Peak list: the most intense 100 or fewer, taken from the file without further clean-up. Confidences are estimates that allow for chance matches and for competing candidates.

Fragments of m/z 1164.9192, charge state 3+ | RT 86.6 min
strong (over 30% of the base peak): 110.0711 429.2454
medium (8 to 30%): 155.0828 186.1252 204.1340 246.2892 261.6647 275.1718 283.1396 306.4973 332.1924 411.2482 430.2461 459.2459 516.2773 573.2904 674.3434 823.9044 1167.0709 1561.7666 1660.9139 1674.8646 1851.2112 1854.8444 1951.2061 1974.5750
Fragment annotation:
y2: 204.13
y3: 275.17
y4: 332.19
y5: 429.25
y6: 516.28
y7: 573.29
y8: 674.34
b14: 1561.77
y2-H2O: 186.13
internal PG: 155.08
internal PGAG: 283.14
internal LHAH: 459.25
immonium H: 110.07
y5 M+1: 430.25
Peptide call: IESQSPGYRDIVSELHAHTGDASVVGITGSPGAGK (fairly confident)
Chemical formula: C149H238N44O53; Error: +2.2 ppm; Explained intensity: 65%; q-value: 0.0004; Protein: Methylmalonyl Co-A mutase-associated GTPase MeaB (meaB, A0A558G8S4); Protein positions: 28-62; Taxon: Haloferax volcanii; Precursor neutral mass: 3491.736 Da; Stretches of unproven order: I1-E14, L15-I27, G34-K35

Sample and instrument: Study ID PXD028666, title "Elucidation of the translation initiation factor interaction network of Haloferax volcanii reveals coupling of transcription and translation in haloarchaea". Derived from Haloferax volcanii. Conditions of this sample: material: cytoplasmic extract, nickel affinity eluate; extract: His6-tag co-affinity isolation, tryptic digest. Digest: trypsin. Precursors were fragmented using HCD; instrument: LTQ Orbitrap Velos.